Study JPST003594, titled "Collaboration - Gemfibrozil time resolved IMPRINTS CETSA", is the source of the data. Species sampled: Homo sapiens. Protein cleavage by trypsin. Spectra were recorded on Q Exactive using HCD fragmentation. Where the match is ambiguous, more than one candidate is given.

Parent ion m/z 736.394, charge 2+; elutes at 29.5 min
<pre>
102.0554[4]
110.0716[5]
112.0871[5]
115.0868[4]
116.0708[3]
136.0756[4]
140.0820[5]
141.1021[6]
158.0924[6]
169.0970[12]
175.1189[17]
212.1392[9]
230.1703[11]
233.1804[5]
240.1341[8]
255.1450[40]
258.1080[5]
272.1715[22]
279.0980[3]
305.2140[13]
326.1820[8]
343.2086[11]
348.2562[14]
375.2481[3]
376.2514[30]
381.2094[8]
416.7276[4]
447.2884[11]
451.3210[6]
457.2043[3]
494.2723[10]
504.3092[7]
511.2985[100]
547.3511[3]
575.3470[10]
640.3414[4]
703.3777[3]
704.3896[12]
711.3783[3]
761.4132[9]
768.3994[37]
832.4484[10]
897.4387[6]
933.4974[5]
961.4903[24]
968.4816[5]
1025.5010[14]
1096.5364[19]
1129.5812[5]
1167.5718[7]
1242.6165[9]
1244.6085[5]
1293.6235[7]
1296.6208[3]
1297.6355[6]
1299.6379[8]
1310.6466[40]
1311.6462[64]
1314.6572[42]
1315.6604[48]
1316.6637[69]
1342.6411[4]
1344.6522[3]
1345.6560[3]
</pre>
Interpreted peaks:
175.12 y1 +R
272.17 y2 +P
343.21 y3 +A
511.30 y5 +PA
640.34 y6 +E
711.38 y7 +A
768.40 y8 +G
897.44 y9 +E
968.48 y10 +A
1025.50 y11 +G
1096.54 y12 +A
376.25 b1 +[+304.2071]-A
447.29 b2 +A
504.31 b3 +G
575.35 b4 +A
704.39 b5 +E
761.41 b6 +G
832.45 b7 +A
961.49 b8 +E
1129.58 b10 +PA
158.09 y1-NH3
255.15 y2-NH3
326.18 y3-NH3
494.27 y5-NH3
348.26 a1
547.35 a4
933.50 a8
141.10 internal PA-CO
169.10 internal PA
240.13 internal PAA
258.11 internal GAE
102.06 E immonium
112.09 R-NH3 immonium
305.21 tag ion
Sequence: [+304.2071]-AAGAEGAEPAAPR 99%
Modifications: a TMTpro tag on the N-terminus; Chemical formula: C56[13C]7H103N17[15N]2O21; Calculated mass: 1470.7751 Da; Matched intensity: 55%; Bonds covered: 11 of 12; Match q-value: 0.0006; Protein: Isoform 2 of NHS-like protein 3 (NHSL3, Q9P206-2); Organism: Homo sapiens; Observed mass: 1470.773 Da; Order not shown by the fragments: P9-A10